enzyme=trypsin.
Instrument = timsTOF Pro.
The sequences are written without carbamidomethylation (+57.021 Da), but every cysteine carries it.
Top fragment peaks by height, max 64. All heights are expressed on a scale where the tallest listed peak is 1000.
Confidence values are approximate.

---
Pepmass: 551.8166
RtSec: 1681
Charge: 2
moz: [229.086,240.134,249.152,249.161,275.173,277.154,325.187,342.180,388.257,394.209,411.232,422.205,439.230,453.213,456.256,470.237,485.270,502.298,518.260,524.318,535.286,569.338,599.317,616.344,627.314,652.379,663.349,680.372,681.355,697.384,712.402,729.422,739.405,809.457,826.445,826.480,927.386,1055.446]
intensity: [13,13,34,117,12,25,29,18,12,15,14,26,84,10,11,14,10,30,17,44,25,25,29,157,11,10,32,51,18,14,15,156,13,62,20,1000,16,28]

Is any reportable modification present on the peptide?
Negative.

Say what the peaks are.
  249.161 a2
  275.173 y2
  277.154 b2
  325.187 internal PLN
  342.180 internal LNN
  388.257 y3
  439.230 internal PLNN
  470.237 internal NNLQ
  485.270 y4-NH3
  502.298 y4
  599.317 y5-NH3
  616.344 y5
  680.372 internal PLNNLQ
  712.402 y6-NH3
  729.422 y6
  809.457 y7-NH3
  826.480 y7

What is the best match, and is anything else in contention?
YIPLNNLQK
Confidence: confident
Lower-ranked matches: nothing close

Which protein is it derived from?
2-oxoglutarate dehydrogenase E1 component (sucA, Q57AX5), residues 699 to 707.

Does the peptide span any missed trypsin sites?
Missed sites: 0.

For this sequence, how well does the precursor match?
Referenced to the computed m/z of 551.8164, the error is +0.4 ppm.